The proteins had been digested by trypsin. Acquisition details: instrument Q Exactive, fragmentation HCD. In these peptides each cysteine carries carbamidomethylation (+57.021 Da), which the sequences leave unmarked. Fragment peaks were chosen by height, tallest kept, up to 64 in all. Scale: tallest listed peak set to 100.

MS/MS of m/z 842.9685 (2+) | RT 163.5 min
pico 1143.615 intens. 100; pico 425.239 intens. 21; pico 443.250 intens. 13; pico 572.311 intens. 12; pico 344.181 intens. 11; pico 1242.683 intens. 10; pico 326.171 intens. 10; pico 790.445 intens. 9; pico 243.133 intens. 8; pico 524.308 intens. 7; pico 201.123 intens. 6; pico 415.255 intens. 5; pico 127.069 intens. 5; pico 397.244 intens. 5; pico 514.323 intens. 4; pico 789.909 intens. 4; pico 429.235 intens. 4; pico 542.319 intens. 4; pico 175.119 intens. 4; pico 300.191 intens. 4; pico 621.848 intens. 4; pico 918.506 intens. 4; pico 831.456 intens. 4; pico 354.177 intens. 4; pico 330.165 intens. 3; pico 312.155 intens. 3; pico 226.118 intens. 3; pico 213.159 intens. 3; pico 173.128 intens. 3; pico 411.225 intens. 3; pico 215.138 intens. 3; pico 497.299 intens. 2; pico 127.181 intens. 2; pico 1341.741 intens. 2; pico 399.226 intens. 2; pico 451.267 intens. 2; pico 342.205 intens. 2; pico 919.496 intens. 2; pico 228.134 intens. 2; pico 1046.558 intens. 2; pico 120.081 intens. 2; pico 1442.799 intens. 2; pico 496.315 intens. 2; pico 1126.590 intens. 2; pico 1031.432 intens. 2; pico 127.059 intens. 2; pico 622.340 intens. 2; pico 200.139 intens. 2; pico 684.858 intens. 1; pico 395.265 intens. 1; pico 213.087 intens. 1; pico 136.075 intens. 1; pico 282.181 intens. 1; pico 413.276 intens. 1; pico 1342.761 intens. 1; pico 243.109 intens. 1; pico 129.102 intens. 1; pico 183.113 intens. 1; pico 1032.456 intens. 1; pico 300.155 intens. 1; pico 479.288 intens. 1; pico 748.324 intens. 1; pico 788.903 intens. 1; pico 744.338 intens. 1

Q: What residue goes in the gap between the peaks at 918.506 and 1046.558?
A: The separation is 128.052, consistent with glutamine (Q) at residue mass 128.059.

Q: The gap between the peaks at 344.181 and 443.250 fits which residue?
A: The interval measures 99.069 and matches valine (V), residue mass 99.068.

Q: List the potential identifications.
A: LETVVPQQPLELYR
Probability correct: 99%

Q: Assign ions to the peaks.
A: 136.075 -> Y immonium, 173.128 -> int(TV-28), 175.119 -> y1, 183.113 -> int(TV-18), 201.123 -> int(TV), 215.138 -> a2, 226.118 -> int(PQ), 243.133 -> b2, 282.181 -> int(TVV-18), 300.191 -> int(TVV), 312.155 -> int(ETV-18), 326.171 -> b3-18, 330.165 -> int(ETV), 344.181 -> b3, 354.177 -> int(PQQ), 397.244 -> int(TVVP), 415.255 -> a4, 425.239 -> b4-18, 429.235 -> int(ETVV), 443.250 -> b4, 451.267 -> y3, 514.323 -> a5, 524.308 -> b5-18, 542.319 -> b5, 572.311 -> y9^2+, 621.848 -> y10^2+, 790.445 -> y6, 918.506 -> y7, 1046.558 -> y8, 1126.590 -> y9-17, 1143.615 -> y9, 1242.683 -> y10, 1341.741 -> y11, 1442.799 -> y12